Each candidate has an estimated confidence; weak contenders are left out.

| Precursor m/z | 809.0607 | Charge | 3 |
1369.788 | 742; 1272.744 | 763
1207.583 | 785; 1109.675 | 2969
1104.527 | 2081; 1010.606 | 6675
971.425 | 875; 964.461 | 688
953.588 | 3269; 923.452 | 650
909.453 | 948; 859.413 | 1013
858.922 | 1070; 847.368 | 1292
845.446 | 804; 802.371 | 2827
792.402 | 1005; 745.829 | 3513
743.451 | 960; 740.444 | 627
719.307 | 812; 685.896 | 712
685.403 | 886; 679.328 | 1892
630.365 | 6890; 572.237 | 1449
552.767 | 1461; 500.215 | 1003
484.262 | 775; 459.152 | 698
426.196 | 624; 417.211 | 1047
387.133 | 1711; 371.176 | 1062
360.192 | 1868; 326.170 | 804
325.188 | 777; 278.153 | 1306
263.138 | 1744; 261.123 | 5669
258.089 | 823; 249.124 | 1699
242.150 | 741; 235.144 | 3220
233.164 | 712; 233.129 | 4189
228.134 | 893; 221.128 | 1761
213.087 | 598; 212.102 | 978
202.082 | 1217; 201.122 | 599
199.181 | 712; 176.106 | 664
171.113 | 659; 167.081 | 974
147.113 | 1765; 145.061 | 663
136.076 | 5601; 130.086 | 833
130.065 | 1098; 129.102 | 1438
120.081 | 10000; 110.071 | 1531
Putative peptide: HC[+57.0215]GKPVPADAAPC[+57.0215]EILQTFLGGS (uncertain)
Precursor neutral mass: 2424.160 Da
Peak annotations:
110.071 → imm H
120.081 → imm F
145.061 → y2-H2O
202.082 → y3-H2O
228.134 → int LGG
387.133 → int PC[+57.0215]E
426.196 → int PADAA
500.215 → int PC[+57.0215]EI
552.767 → b11^2+
679.328 → b6
745.829 → b14^2+
802.371 → b15^2+
858.922 → b16^2+
964.461 → b18-H2O^2+
1104.527 → b11
Probable co-eluting peptide: FTPYVGPIIPC[+57.0215]ILK, charge 2, m/z 809.46; its peaks: y1 147.113, b2 249.124, y5 630.365, y6 743.451, y8 953.588, y9 1010.606, y10 1109.675, y11 1272.744, y12 1369.788

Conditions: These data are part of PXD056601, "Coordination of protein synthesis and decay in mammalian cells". Organism: Mus musculus. Digestion enzyme: trypsin. Which instrument and fragmentation? Orbitrap Exploris 480 and HCD.